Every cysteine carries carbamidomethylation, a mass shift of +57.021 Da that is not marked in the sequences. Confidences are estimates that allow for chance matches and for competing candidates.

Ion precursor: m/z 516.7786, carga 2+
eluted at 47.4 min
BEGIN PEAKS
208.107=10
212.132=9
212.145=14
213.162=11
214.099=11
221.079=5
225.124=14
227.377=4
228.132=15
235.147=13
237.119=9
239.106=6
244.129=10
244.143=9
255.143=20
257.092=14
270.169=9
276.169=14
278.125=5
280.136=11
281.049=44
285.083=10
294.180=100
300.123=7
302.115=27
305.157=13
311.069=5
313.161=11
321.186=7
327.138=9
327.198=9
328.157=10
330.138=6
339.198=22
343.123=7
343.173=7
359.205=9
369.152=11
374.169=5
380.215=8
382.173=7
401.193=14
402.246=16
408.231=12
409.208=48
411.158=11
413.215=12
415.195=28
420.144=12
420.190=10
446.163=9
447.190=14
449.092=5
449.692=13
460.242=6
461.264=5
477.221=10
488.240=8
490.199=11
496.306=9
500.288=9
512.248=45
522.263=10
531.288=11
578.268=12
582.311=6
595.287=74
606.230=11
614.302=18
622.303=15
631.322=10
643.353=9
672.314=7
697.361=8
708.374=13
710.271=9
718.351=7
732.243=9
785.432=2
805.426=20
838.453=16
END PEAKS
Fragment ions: 228.132 b2 | 276.169 y2-H2O | 294.180 y2 | 409.208 y3 | 415.195 int IWD | 512.248 int PIWD | 578.268 y4-NH3 | 595.287 y4 | 708.374 y5 | 805.426 y6
Candidate: VQPIWDFK
Confidence in the match: very high, 99%
Precursor mass error: -1.3 ppm | Matched intensity: 33%

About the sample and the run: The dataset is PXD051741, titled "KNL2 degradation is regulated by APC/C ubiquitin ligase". In terms of species, the sample is from Arabidopsis thaliana. Experimental condition: extract: IgG bead affinity purification, in-gel tryptic digest. Proteolysis: trypsin. Acquisition instrument: maXis.